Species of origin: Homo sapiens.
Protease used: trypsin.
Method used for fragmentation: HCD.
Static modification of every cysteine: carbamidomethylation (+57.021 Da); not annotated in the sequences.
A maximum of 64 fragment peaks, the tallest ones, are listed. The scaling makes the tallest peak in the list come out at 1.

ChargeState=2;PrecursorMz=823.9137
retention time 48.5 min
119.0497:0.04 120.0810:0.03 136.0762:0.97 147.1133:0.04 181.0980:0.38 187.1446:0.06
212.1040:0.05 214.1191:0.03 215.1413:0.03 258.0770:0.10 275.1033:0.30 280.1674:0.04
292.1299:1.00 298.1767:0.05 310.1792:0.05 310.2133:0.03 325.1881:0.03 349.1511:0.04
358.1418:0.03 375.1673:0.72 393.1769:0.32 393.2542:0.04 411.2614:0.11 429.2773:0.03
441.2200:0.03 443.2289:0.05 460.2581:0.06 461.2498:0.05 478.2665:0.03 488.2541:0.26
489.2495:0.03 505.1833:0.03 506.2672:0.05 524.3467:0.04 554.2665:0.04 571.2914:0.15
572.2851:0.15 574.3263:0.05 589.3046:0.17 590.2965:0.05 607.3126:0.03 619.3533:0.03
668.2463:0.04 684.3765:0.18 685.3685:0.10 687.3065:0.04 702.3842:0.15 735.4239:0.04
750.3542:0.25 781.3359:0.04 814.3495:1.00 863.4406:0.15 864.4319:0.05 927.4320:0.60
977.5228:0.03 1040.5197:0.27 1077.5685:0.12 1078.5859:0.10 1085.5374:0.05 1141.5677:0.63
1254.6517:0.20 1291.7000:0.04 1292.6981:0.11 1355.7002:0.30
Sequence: YQTITILPM[+15.9949]EMYK
Match confidence: 90%
Competing matches: YQTITILPMEM[+15.9949]YK (prob. 5%)
The site of the modification is ambiguous.
Error: +2.0 ppm
Bonds covered: 10 of 12
Source protein: Disabled homolog 2-interacting protein (DAB2IP, Q5VWQ8)
Protein positions: 334-346
Organism: Homo sapiens
Measured neutral mass: 1645.813 Da
Order taken from the database: Y1-Q2, P8-M9
Peaks accounted for for the first candidate:
ion	m/z
b2	292.1299
y6	814.3495
Imm-Y	136.0762
b3-H2O	375.1673
y9	1141.5677
y7	927.4320
b3	393.1769
y11	1355.7002
b2-NH3	275.1033
y8	1040.5197
b4-H2O	488.2541
y6-CH4SO	750.3542
y10	1254.6517
b5-H2O	589.3046
y7-CH4SO	863.4406
b6-H2O	702.3842
y9++	571.2914
b9	1077.5685
int(TI-CO)	187.1446
b4	506.2672
y2	310.1792
y11-CH4SO	1291.7000
int(PM[+15.9949]EMY)	668.2463
y1	147.1133
int(TI)	215.1413
int(PM[+15.9949]EM)	505.1833
a4	478.2665
b5	607.3126
y3	441.2200